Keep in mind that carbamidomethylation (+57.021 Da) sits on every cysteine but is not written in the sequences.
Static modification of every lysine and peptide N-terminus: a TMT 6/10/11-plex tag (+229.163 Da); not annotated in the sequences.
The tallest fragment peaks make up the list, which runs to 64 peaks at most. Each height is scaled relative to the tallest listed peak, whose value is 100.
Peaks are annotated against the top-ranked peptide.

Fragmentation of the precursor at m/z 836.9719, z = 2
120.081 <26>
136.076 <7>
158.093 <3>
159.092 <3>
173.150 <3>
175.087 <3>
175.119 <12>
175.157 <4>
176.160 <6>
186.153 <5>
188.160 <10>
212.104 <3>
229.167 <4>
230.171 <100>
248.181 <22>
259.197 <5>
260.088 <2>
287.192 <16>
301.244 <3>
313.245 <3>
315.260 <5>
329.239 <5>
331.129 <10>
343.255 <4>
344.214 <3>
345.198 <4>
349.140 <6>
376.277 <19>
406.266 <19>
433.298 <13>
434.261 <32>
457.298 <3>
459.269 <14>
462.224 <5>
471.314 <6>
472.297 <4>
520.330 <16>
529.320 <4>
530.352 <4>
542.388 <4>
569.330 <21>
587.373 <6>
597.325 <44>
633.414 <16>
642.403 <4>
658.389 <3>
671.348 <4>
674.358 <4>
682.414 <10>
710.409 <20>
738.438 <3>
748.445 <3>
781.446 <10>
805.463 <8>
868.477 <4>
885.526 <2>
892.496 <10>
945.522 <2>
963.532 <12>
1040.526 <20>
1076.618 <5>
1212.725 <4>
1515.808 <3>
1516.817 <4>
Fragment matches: {"376.277": "y1 +K", "433.298": "y2 +G", "520.330": "y3 +S", "633.414": "y4 +I", "748.445": "y5 +D", "805.463": "y6 +G", "892.496": "y7 +S", "963.532": "y8 +A", "1076.618": "y9 +I", "287.192": "b1 +G", "434.261": "b2 +F", "597.325": "b3 +Y", "710.409": "b4 +I", "781.446": "b5 +A", "868.477": "b6 +S", "1040.526": "b8 +GD", "945.522": "y8-H2O", "259.197": "a1", "406.266": "a2", "569.330": "a3", "682.414": "a4", "260.088": "int(SGD)", "120.081": "imm. F", "136.076": "imm. Y", "230.171": "intact tag"}
Potential peptides:
#1 GFYIASGDISGK: 99%
Calculated mass: 1671.9238 Da | Precursor error: +3.3 ppm | Cleavages seen: 11 of 11 | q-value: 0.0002 | Termini: one end was not made by the enzyme | Stretches of unproven order: none

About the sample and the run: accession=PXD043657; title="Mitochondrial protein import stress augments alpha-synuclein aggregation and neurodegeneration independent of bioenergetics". Origin (species): Mus musculus. The proteins had been digested by trypsin. The data come from Orbitrap Fusion Lumos.